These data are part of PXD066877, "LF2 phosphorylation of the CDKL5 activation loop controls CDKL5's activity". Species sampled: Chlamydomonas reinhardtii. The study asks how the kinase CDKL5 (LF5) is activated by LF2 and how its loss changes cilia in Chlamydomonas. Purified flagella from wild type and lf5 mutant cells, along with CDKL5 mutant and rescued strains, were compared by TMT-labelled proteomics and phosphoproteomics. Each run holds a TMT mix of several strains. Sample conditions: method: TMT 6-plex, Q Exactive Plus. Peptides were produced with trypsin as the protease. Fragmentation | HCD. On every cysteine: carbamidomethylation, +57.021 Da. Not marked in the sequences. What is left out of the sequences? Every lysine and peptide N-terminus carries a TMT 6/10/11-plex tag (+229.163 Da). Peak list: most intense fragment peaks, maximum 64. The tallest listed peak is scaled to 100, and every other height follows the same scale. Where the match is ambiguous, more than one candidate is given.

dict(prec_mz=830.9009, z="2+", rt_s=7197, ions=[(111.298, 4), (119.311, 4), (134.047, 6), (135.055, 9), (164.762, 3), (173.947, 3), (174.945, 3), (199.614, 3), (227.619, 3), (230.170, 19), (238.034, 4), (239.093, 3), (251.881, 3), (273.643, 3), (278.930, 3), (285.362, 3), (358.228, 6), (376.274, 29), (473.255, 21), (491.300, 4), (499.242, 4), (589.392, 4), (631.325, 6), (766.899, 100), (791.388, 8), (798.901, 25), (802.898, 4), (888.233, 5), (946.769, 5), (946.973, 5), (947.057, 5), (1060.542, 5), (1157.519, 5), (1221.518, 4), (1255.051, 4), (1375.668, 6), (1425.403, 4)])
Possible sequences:
1) QDSAM(ox)SSM(ox)ADK: almost certain, 99%
Modified residues: oxidation on M5 and oxidation on M8
Explained intensity: 34%
Backbone bonds with an ion: 5 of 10
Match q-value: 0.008
Order not shown by the fragments: S3-A4, M5-A9
Assignments:
intact tag	230.170
b1	358.228
y1	376.274
b2	473.255
y2	491.300
b4	631.325
precursor-CH4SO 2+	798.901
b10-CH4SO	1221.518